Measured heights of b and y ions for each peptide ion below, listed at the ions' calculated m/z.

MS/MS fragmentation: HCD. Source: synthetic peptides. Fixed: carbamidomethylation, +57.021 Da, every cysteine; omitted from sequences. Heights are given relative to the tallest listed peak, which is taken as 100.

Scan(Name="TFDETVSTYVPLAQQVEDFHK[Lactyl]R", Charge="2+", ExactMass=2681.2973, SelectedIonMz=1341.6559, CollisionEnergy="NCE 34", peaks=[(175.1190,15,"y1"),(364.1503,16,"b3"),(375.2350,7,"y2"),(493.1929,8,"b4"),(512.2939,7,"y3"),(659.3624,36,"y4"),(774.3893,9,"y5"),(1258.6174,11,"y9"),(1539.7914,100,"y12"),(1638.8599,15,"y13")])

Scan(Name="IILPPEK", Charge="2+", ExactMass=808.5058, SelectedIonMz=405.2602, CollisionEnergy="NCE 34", peaks=[(147.1128,12,"y1"),(227.1754,23,"b2"),(235.6341,4,"y4 2+"),(276.1554,5,"y2"),(373.2082,35,"y3"),(470.2609,100,"y4"),(583.3450,16,"y5"),(696.4291,2,"y6")])

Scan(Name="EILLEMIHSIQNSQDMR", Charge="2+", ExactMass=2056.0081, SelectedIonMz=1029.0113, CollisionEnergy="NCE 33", peaks=[(175.1190,11,"y1"),(243.1339,53,"b2"),(306.1594,64,"y2"),(356.2180,54,"b3"),(421.1864,3,"y3"),(469.3021,12,"b4"),(549.2449,3,"y4"),(598.3447,23,"b5"),(608.2804,14,"y10 2+"),(636.2770,8,"y5"),(664.8224,2,"y11 2+"),(711.3765,4,"b12 2+"),(729.3851,18,"b6"),(750.3199,10,"y6"),(794.8640,5,"y13 2+"),(842.4692,4,"b7"),(851.4060,5,"y14 2+"),(878.3785,19,"y7"),(907.9480,7,"y15 2+"),(979.5281,8,"b8"),(991.4626,22,"y8"),(1066.5602,6,"b9"),(1078.4946,68,"y9"),(1179.6442,1,"b10"),(1215.5535,100,"y10"),(1307.7028,3,"b11"),(1328.6376,34,"y11"),(1421.7457,2,"b12"),(1459.6781,23,"y12"),(1588.7206,19,"y13"),(1701.8047,7,"y14"),(1751.8633,3,"b15"),(1814.8888,2,"y15")])

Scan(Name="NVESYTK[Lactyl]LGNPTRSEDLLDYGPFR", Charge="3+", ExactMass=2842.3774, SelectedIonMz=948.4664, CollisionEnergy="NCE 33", peaks=[(175.1190,18,"y1"),(343.1612,7,"b3"),(419.2401,12,"y3"),(476.2616,30,"y4"),(639.3250,76,"y5"),(754.3519,76,"y6"),(867.4359,55,"y7"),(918.9474,2,"y16 2+"),(980.5200,23,"y8"),(1095.5470,41,"y9"),(1311.6216,100,"y11")])

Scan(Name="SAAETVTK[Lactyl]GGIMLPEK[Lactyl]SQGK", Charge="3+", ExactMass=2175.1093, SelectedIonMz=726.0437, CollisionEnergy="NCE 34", peaks=[(147.1128,13,"y1"),(159.0764,11,"b2"),(204.1343,6,"y2"),(230.1135,8,"b3"),(332.1928,4,"y3"),(359.1561,5,"b4"),(419.2249,12,"y4"),(423.2218,34,"y7 2+"),(460.2038,2,"b5"),(479.7638,5,"y8 2+"),(559.2722,5,"b6"),(619.3409,12,"y5"),(660.3199,3,"b7"),(666.3474,4,"b13 2+"),(748.3835,8,"y6"),(809.4294,12,"y14 2+"),(845.4363,100,"y7"),(860.4360,4,"b8"),(917.4575,3,"b9"),(958.5204,17,"y8"),(974.4789,11,"b10"),(1087.5630,7,"b11"),(1089.5609,13,"y9"),(1218.6035,2,"b12"),(1259.6664,2,"y11"),(1316.6879,5,"y12")])

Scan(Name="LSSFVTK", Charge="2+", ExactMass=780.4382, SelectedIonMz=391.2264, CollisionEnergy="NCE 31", peaks=[(147.1128,16,"y1"),(201.1234,27,"b2"),(247.6523,1,"y4 2+"),(248.1605,38,"y2"),(288.1554,1,"b3"),(291.1683,1,"y5 2+"),(334.6843,1,"y6 2+"),(347.2289,18,"y3"),(435.2238,4,"b4"),(494.2973,9,"y4"),(534.2922,1,"b5"),(581.3293,58,"y5"),(635.3399,1,"b6"),(668.3614,100,"y6")])

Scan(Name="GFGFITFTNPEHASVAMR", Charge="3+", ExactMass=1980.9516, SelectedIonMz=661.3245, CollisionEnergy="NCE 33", peaks=[(175.1190,9,"y1"),(189.1019,1,"y3 2+"),(205.0972,43,"b2"),(262.1186,46,"b3"),(306.1594,3,"y2"),(377.1966,9,"y3"),(386.2001,15,"y7 2+"),(409.1870,10,"b4"),(450.7214,2,"y8 2+"),(476.2650,6,"y4"),(499.2478,40,"y9 2+"),(522.2711,2,"b5"),(556.2693,15,"y10 2+"),(563.2970,19,"y5"),(606.7932,18,"y11 2+"),(623.3188,1,"b6"),(634.3341,32,"y6"),(680.3273,17,"y12 2+"),(730.8512,35,"y13 2+"),(770.3872,1,"b7"),(771.3930,40,"y7"),(787.3932,13,"y14 2+"),(860.9274,1,"y15 2+"),(889.4382,4,"y16 2+"),(900.4356,12,"y8"),(997.4884,100,"y9"),(1111.5312,24,"y10"),(1212.5790,21,"y11"),(1359.6473,7,"y12"),(1460.6951,6,"y13"),(1573.7792,1,"y14")])